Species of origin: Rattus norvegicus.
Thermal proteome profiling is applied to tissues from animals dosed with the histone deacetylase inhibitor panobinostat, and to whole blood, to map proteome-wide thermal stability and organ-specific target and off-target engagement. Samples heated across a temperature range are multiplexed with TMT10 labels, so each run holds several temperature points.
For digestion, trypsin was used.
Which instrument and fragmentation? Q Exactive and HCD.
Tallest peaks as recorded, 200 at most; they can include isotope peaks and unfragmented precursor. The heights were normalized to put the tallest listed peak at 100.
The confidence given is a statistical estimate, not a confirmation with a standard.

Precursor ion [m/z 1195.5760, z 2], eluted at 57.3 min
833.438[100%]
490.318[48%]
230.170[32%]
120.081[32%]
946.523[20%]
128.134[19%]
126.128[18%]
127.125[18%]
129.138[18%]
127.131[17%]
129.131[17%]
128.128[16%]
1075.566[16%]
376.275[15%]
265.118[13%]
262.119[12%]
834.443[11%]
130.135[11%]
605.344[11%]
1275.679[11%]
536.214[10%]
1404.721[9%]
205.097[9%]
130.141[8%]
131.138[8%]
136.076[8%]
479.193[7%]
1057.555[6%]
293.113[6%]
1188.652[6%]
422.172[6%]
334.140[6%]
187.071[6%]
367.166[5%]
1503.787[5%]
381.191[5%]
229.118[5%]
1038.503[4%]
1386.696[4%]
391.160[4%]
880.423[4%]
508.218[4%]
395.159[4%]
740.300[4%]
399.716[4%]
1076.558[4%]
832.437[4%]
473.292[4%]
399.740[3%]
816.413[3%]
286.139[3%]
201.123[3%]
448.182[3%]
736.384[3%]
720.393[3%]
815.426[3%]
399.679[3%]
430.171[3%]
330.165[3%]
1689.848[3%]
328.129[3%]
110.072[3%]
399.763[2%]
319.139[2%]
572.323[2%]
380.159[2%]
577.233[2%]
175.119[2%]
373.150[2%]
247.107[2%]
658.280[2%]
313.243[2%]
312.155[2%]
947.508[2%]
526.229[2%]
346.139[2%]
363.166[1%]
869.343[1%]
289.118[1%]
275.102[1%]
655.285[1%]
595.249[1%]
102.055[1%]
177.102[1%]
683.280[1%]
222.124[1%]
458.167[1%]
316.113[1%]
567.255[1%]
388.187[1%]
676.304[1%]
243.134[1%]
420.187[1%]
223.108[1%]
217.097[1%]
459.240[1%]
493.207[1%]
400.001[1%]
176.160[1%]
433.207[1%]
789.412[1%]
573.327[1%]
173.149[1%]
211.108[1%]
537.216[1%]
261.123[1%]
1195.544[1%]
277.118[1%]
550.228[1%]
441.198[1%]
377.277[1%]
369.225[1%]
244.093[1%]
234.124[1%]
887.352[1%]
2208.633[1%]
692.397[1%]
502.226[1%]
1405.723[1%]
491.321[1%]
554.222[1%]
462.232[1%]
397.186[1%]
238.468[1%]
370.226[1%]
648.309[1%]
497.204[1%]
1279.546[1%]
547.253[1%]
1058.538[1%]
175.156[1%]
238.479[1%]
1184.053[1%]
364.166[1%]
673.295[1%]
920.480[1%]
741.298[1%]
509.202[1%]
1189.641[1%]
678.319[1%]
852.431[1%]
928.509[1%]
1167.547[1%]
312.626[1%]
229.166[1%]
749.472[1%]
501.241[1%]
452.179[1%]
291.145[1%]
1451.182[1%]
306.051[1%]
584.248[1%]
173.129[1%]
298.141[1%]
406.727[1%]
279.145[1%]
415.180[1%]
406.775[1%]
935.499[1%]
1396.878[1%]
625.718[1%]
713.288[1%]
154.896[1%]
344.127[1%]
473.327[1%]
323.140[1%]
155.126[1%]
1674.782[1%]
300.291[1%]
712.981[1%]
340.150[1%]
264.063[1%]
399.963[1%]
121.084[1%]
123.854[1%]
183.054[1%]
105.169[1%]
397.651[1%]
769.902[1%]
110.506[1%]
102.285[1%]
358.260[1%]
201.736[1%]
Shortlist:
  EYFGGFGEVESIELPMDNK[TMT6plex] 99%
Calculated monoisotopic mass: 2389.1351 Da; Intensity explained: 79%; Bonds covered: 15 of 18
Peak annotations: a1 (102.055); imm(F) (120.081); imm(F) M+1 (121.084); reporter ion (126.128); reporter ion (127.125); reporter ion (127.131); reporter ion (128.128); reporter ion (128.134); reporter ion (129.131); reporter ion (129.138); reporter ion (130.135); reporter ion (130.141); reporter ion (131.138); imm(Y) (136.076); SI-CO internal (173.129); FG-CO internal (177.102); GE internal (187.071); SI internal (201.123); FG internal (205.097); EV-H2O internal (211.108); EV internal (229.118); cleaved tag (230.170); IE internal (243.134); FGG internal (262.119); a2 (265.118); b2-H2O (275.102); GEV internal (286.139); b2 (293.113); ESI-H2O internal (312.155); GGFG internal (319.139); ESI internal (330.165); FGE internal (334.140); PMD internal (344.127); y1 (376.275); y1 M+1 (377.277); GFGE internal (391.160); GEVE internal (415.180); b3-H2O (422.172); FGEV internal (433.207); PMDN internal (458.167); y2-NH3 (473.292); b4-H2O (479.193); y2 (490.318); y2 M+1 (491.321); b4 (497.204); a5 (526.229); b5-H2O (536.214); b5-H2O M+1 (537.216); b5 (554.222); y3 (605.344); b6-H2O (683.280); y4 (736.384); b7-H2O (740.300); b7-H2O M+1 (741.298); y5-H2O (815.426); y5-NH3 (816.413); y5 (833.438); y5 M+1 (834.443); b8-H2O (869.343); b8 (887.352); y6-H2O (928.509); y6 (946.523); y7-H2O (1057.555); y7-NH3 (1058.538); y7 (1075.566); y8 (1188.652); y9 (1275.679); y10 (1404.721); y10 M+1 (1405.723); y11 (1503.787); y13 (1689.848)